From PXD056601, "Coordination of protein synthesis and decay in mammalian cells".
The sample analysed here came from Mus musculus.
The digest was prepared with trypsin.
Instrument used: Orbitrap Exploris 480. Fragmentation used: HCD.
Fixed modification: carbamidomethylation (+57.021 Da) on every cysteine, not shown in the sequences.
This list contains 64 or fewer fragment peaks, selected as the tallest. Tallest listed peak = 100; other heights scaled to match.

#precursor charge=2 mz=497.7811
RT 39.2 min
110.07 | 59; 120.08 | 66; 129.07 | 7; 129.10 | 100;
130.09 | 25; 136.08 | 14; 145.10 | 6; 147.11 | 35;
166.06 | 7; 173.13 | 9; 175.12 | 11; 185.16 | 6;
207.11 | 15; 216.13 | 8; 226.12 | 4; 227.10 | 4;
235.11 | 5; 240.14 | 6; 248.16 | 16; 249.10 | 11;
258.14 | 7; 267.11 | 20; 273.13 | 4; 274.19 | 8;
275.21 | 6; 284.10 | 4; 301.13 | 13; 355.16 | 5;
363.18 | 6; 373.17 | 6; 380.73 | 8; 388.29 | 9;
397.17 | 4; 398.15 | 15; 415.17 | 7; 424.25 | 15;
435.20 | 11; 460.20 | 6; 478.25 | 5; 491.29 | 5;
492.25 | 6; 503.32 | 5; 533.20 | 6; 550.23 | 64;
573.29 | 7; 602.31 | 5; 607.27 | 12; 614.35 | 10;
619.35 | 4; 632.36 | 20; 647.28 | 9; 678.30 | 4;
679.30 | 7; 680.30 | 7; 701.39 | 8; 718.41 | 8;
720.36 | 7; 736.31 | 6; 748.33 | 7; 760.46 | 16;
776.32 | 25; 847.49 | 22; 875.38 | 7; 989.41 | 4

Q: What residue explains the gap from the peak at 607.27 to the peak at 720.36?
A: The match is leucine or isoleucine (L/I): gap 113.09, residue mass 113.08.

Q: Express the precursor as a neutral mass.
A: The m/z less the proton mass (1.00728), all multiplied by 2, is 993.548 Da.

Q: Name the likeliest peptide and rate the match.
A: FSKEDLKK
Chance of being right: 99%

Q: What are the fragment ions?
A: immonium F at 120.08 | y1-H2O at 129.10 | y1-NH3 at 130.09 | y1 at 147.11 | a2 at 207.11 | b2 at 235.11 | y2 at 275.21 | internal-KED-H2O at 355.16 | internal-KED at 373.17 | y6++ at 380.73 | y3 at 388.29 | y7++ at 424.25 | internal-SKED at 460.20 | b4 at 492.25 | y4 at 503.32 | b5 at 607.27 | y5-H2O at 614.35 | y5 at 632.36 | b6 at 720.36 | y6 at 760.46 | y7 at 847.49
Likely co-fragmented peptide: RYDDPEVQKDTK, charge 3, m/z 498.58; its peaks: y2 at 248.16 | y3 at 363.18 | b3 at 435.20 | y4 at 491.29 | b4 at 550.23 | y5 at 619.35 | b5 at 647.28 | y6 at 718.41 | b6 at 776.32